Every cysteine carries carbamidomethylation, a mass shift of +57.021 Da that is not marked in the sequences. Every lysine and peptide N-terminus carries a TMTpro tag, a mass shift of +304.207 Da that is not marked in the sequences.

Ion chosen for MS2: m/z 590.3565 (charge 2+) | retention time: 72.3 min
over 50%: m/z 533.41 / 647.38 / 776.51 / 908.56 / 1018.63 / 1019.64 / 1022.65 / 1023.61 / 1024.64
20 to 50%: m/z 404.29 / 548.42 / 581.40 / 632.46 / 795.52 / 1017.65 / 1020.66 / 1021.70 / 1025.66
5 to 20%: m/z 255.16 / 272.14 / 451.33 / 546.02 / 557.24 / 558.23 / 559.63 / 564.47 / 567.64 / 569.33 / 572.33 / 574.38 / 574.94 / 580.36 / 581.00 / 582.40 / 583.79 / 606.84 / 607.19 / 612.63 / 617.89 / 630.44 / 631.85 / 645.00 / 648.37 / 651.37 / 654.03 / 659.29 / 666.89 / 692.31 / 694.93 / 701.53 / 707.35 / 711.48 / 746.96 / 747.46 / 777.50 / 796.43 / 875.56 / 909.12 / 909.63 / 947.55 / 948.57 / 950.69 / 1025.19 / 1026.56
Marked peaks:
  272.14 y2 +PR
  548.42 y4 +YL
  647.38 y5 +V
  776.51 y6 +E
  404.29 b1 +V
  533.41 b2 +E
  632.46 b3 +V
  795.52 b4 +Y
  908.56 b5 +L
  255.16 y2-NH3
  630.44 y5-NH3
  581.40 parent-H2O(2+)
  648.37 y5 isotope
  796.43 b4 isotope
Peptide call: VEVYLPR (prob. 0.98)
Elemental formula: C49[13C]7H91N11[15N]2O14
Monoisotopic mass: 1178.6984 Da
Share of listed intensity explained: 33%
Source protein: Neuroserpin (SERPINI1, F6V360)
Position in protein: 288-294
Residues the ladder does not order: P6-R7

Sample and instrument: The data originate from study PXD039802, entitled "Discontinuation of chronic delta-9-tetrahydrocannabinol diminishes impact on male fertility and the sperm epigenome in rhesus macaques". The sample comes from Macaca mulatta. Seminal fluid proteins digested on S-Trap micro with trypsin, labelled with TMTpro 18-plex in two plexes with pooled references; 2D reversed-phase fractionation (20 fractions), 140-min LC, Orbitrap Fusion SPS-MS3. Sample conditions: run type: fraction series; material: seminal fluid; mixed conditions: pre-THC, moderate THC, heavy THC and post-discontinuation samples plus pooled reference. The proteins were cleaved with trypsin. Acquisition was done on Orbitrap Fusion. MS2 resolution: low (0.5 m/z tolerance).